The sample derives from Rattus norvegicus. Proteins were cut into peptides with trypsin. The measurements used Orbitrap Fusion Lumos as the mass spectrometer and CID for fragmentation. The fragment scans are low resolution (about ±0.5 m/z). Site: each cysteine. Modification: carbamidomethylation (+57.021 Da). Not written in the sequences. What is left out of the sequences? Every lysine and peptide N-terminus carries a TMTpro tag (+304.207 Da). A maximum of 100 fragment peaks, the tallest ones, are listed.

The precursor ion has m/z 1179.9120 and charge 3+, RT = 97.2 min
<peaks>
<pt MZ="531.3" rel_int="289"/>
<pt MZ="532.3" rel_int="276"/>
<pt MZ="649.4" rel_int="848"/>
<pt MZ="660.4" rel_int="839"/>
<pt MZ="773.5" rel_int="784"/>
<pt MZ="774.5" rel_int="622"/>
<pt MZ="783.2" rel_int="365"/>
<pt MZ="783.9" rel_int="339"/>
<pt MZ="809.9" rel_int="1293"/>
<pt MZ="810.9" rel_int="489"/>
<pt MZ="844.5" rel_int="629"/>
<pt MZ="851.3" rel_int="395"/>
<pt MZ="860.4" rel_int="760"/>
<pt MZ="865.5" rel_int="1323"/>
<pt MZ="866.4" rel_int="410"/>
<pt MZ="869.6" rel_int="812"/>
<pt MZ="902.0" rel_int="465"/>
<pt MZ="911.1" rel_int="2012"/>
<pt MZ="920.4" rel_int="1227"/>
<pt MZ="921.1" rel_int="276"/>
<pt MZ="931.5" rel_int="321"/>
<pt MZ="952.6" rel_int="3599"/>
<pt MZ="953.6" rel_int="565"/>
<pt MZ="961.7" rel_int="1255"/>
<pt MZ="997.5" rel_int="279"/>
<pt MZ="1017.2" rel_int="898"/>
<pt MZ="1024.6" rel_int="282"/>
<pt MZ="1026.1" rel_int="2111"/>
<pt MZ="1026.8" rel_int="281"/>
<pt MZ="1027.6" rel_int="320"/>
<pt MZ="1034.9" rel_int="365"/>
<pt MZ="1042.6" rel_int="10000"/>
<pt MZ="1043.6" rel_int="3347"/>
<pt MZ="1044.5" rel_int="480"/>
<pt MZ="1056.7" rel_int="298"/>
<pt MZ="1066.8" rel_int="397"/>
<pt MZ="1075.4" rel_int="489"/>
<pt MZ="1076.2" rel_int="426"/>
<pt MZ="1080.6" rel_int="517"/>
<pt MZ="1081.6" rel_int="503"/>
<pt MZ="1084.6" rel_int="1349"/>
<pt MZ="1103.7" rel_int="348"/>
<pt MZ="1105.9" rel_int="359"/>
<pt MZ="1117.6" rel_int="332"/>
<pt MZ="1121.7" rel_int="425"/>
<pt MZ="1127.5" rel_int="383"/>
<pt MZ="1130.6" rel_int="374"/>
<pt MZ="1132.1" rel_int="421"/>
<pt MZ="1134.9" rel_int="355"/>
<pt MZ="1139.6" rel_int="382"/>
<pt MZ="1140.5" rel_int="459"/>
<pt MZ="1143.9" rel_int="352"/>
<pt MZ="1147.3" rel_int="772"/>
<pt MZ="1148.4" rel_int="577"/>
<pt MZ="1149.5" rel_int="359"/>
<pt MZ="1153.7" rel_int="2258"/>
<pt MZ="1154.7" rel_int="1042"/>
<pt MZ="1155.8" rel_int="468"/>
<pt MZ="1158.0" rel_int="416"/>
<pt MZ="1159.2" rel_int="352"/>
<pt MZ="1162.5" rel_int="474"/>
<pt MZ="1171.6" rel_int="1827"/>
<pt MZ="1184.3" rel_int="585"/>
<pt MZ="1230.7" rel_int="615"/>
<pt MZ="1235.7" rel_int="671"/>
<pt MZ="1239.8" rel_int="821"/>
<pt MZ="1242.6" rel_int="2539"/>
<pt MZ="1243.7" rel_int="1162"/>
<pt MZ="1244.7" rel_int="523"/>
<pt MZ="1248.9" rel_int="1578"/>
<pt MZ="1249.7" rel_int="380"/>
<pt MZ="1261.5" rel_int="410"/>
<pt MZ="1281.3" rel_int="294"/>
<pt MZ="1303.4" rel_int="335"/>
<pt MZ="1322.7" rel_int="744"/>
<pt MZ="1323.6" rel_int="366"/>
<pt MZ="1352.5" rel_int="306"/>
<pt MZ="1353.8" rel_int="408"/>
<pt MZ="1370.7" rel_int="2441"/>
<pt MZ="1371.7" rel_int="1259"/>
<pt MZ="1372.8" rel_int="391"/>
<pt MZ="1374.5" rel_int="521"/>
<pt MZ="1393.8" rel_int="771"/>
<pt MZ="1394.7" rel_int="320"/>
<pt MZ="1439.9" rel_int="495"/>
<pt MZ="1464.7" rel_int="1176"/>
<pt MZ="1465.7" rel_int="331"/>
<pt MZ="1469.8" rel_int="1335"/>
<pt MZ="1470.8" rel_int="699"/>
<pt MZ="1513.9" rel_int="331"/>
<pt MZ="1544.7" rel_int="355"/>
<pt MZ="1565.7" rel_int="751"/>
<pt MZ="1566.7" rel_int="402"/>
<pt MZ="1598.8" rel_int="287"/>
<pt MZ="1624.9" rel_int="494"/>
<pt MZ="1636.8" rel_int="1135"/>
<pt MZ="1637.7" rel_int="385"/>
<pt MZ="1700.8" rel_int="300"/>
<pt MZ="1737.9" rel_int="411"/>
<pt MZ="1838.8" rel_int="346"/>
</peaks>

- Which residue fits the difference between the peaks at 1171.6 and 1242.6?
  The difference is 71.0, which corresponds to alanine (A), residue mass 71.0.

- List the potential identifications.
  CLASESPDASAATATTTEVQAEPTALEQLDR - very high, 99%

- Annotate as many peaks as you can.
    531.3 y(4)
  649.4 b(3)
  660.4 y(5)
  773.5 y(6)
  844.5 y(7)
  865.5 b(5)
  866.4 b(5) 13C
  869.6 b(15)^2
  911.1 b(16)-H2O^2
  920.4 b(16)^2
  952.6 b(6)
  953.6 b(6) 13C
  961.7 b(17)-H2O^2
  1024.6 y(9)-H2O
  1026.1 b(18)-H2O^2
  1042.6 y(9)
  1043.6 y(9) 13C
  1084.6 b(19)^2
  1153.7 y(10)-H2O
  1154.7 y(10)-H2O 13C
  1171.6 y(10)
  1235.7 b(9)
  1239.8 b(22)-H2O^2
  1242.6 y(11)
  1243.7 y(11) 13C
  1248.9 b(22)^2
  1322.7 b(10)
  1323.6 b(10) 13C
  1370.7 y(12)
  1371.7 y(12) 13C
  1393.8 b(11)
  1394.7 b(11) 13C
  1439.9 b(26)^2
  1464.7 b(12)
  1465.7 b(12) 13C
  1469.8 y(13)
  1470.8 y(13) 13C
  1598.8 y(14)
  1624.9 b(29)^2
  1636.8 b(14)
  1637.7 b(14) 13C
  1737.9 b(15)
  1838.8 b(16)

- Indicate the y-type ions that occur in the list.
  y4, y5, y6, y7, y9, y10, y11, y12, y13 and y14.

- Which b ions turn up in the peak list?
  b3, b5, b6, b9, b10, b11, b12, b14, b15, b16, b19, b22, b26 and b29.

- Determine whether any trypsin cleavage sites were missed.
  Missed sites: 0.

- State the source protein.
  Ribosomal L1 domain-containing protein 1 (Rsl1d1, A0A0G2JY68), residues 8 to 38.